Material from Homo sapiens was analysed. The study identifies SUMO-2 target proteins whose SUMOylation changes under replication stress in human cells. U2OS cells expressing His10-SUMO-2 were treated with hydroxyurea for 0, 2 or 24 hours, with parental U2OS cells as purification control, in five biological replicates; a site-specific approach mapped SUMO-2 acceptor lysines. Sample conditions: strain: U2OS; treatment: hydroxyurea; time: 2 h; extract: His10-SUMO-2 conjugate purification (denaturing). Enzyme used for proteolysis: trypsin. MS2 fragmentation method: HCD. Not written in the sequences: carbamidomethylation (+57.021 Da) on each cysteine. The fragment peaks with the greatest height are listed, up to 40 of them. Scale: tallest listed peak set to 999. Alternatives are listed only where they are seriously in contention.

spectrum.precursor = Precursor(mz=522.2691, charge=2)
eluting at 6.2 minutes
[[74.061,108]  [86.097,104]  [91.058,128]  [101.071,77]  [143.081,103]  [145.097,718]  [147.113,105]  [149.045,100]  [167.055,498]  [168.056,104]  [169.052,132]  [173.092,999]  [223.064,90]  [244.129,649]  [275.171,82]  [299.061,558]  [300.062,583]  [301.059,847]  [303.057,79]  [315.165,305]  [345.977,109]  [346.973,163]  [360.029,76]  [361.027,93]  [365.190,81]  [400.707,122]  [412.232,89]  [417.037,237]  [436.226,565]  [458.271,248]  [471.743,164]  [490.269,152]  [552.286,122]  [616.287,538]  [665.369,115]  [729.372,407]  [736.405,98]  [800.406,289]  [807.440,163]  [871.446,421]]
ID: TAAALGM[Oxidation]HQK
Estimated confidence: 0.99
Formula: C43H74N14O14S
Calculated mass: 1042.5230 Da
Precursor error: +0.7 ppm
Species: Homo sapiens
Measured neutral mass: 1042.524 Da
Order not fixed by the main ion series: G6-M7
Assigned peaks:
74.061 → a1
86.097 → immonium L/I
101.071 → immonium Q
143.081 → internal-AA
145.097 → a2
147.113 → y1
173.092 → b2
244.129 → b3
275.171 → y2
315.165 → b4
365.190 → y6^2
400.707 → y7^2
412.232 → y3
436.226 → y8^2
471.743 → y9^2
490.269 → p-CH4SO^2
552.286 → y5-CH4SO
616.287 → y5
665.369 → y6-CH4SO
729.372 → y6
736.405 → y7-CH4SO
800.406 → y7
871.446 → y8